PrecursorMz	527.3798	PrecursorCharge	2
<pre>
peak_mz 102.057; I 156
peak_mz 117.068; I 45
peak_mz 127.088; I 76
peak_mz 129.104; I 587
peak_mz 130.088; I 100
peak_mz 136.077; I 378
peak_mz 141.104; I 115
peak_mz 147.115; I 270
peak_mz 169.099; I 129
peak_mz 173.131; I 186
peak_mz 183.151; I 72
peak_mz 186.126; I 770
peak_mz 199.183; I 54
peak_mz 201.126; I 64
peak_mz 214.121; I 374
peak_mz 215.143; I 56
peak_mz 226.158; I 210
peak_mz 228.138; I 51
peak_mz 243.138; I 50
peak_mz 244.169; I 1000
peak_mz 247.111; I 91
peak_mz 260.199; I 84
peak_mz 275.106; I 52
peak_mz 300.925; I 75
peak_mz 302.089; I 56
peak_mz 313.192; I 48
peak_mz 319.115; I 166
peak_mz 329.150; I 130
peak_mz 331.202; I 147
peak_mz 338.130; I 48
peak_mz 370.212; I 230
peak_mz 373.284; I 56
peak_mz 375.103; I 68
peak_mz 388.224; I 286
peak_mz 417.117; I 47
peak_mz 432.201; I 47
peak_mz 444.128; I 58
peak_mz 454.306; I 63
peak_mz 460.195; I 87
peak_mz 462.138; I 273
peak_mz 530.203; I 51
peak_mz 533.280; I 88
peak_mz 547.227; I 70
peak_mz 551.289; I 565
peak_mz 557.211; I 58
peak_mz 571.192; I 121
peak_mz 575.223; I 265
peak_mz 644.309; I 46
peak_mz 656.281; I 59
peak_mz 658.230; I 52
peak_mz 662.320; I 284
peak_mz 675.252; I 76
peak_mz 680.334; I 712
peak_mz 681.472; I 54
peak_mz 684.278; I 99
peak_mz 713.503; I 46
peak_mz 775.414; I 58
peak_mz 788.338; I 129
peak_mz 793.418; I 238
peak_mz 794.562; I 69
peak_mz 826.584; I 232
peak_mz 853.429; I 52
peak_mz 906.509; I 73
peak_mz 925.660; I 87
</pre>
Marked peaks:
147.12 y1 +K
260.20 y2 +L
373.28 y3 +I
713.50 y6 +QLV
826.58 y7 +L
925.66 y8 +V
681.47 b6
794.56 b7 +I
129.10 y1-H2O
130.09 y1-NH3
226.16 b4-H2O++
Best match: KVLQLVILK
Assignment confidence: probable
Modifications: none
Formula: C51H96N12O11
Intensity explained: 17%
Bond coverage: 6 of 8
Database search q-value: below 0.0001
Measured neutral mass: 1052.745 Da

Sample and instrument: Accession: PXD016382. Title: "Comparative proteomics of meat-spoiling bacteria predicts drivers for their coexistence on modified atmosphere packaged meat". Conditions of this sample: material: bacterial cells; medium: meat simulation medium; time: exponential growth phase. The protein sample was treated with trypsin for digestion. MS/MS on Q Exactive HF-X, fragmentation by HCD.